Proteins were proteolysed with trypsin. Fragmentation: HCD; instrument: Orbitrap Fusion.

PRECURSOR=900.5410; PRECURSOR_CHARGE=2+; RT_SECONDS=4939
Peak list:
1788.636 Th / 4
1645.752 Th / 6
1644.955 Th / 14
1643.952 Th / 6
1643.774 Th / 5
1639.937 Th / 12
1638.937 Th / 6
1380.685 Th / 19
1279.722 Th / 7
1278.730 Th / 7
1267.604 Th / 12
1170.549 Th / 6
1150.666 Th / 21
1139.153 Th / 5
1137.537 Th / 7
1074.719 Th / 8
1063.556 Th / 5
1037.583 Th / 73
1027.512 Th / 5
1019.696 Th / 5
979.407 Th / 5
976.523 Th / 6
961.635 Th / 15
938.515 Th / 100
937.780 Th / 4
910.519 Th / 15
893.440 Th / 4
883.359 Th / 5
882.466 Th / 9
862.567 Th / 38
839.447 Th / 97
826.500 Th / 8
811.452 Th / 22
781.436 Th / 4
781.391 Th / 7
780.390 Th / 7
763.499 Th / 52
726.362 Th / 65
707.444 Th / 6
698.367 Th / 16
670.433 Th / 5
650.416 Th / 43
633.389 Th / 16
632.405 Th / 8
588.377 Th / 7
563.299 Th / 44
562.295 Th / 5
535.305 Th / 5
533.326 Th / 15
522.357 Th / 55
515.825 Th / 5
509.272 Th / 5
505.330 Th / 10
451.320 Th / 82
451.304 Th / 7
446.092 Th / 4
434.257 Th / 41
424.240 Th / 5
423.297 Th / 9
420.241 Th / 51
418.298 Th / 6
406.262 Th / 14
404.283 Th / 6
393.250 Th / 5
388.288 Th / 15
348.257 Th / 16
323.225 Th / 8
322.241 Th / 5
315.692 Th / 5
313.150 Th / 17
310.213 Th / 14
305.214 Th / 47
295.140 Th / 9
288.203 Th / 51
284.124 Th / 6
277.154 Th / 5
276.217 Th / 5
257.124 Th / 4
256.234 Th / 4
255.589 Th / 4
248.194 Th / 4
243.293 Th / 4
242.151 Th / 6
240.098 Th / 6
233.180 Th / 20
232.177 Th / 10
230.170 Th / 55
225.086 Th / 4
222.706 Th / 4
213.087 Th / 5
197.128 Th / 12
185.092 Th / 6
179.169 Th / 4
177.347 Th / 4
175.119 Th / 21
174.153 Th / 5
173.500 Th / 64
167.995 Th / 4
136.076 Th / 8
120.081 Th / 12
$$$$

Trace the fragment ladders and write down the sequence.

Precursor m/z 900.5410, charge 2+, neutral mass 1799.067 Da.

y series from the C-terminal end, starting value H2O + H+ (19.018):
y1 451.320: +432.302 = K(+304.21)
y2 522.357: +71.037 = A
y3 650.416: +128.059 = Q
y4 763.499: +113.083 = L/I
y5 862.567: +99.068 = V
y6 961.635: +99.068 = V
y7 1074.719: +113.084 = L/I
From the final y ion to the whole peptide (MH+): 725.36 = a gap, left open

The b series is read from the N-terminus and starts from a proton (1.007):
b1 434.257: +433.250 = E with the terminal +304.21
b2 563.299: +129.042 = E
b3 726.362: +163.063 = Y
b4 839.447: +113.085 = L/I
b5 938.515: +99.068 = V
b6 1037.583: +99.068 = V
b7 1150.666: +113.083 = L/I
b8 1278.730: +128.064 = Q
Whole peptide (MH+, less water) minus the last b ion: 503.33 = a gap consistent with A + K(+304.21)

For the matched peptide, (tmtpro)-EEYLVVIQAK(tmtpro), the calculated mass is 1799.069 Da. Caveat: nothing in these steps tells L from I.

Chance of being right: 99%
Interpreted peaks:
| m/z | ion |
|---|---|
| 451.320 | y1 +K(tmtpro) |
| 522.357 | y2 +A |
| 650.416 | y3 +Q |
| 763.499 | y4 +I |
| 862.567 | y5 +V |
| 961.635 | y6 +V |
| 1074.719 | y7 +L |
| 434.257 | b1 +(tmtpro)-E |
| 563.299 | b2 +E |
| 726.362 | b3 +Y |
| 839.447 | b4 +L |
| 938.515 | b5 +V |
| 1037.583 | b6 +V |
| 1150.666 | b7 +I |
| 1278.730 | b8 +Q |
| 505.330 | y2-NH3 |
| 632.405 | y3-H2O |
| 633.389 | y3-NH3 |
| 406.262 | a1 |
| 535.305 | a2 |
| 698.367 | a3 |
| 811.452 | a4 |
| 910.519 | a5 |
| 242.151 | internal IQ |
| 277.154 | internal YL |
| 136.076 | imm(Y) |
| 305.214 | intact tag |